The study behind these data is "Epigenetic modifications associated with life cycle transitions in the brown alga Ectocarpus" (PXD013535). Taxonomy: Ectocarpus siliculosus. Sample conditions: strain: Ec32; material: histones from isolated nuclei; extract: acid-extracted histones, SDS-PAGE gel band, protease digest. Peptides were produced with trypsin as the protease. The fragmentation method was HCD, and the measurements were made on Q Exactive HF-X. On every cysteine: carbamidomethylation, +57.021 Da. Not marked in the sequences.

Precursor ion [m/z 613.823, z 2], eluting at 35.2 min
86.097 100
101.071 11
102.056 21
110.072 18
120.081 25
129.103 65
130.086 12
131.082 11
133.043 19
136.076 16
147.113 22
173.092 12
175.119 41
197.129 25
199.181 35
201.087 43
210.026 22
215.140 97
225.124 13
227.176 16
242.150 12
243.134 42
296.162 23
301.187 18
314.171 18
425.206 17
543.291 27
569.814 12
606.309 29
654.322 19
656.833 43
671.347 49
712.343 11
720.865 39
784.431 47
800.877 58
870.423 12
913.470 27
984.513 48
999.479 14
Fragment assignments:
mz,ion
147.113,y1 +K
301.187,y3 +GP
543.291,y5 +NQ
671.347,y6 +Q
784.431,y7 +I
913.470,y8 +E
984.513,y9 +A
243.134,b2 +EL
314.171,b3 +A
129.103,y1-H2O
130.086,y1-NH3
654.322,y6-NH3
225.124,b2-H2O
296.162,b3-H2O
425.206,b4-H2O
102.056,a1
215.140,a2
173.092,internal AE-CO
201.087,internal AE
242.150,internal IQ
86.097,imm L/I
101.071,imm Q
Peptide: ELAEIQNQGPK
Estimated confidence: high
Runners-up: -
Modifications: none; Formula: C52H87N15O19; Monoisotopic mass: 1225.6303 Da; Explained intensity: 62%; Bond coverage: 7 of 10; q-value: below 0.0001; Taxon: Ectocarpus siliculosus; Measured neutral mass: 1225.631 Da; Order taken from the database: E1-L2, N7-Q8, G9-P10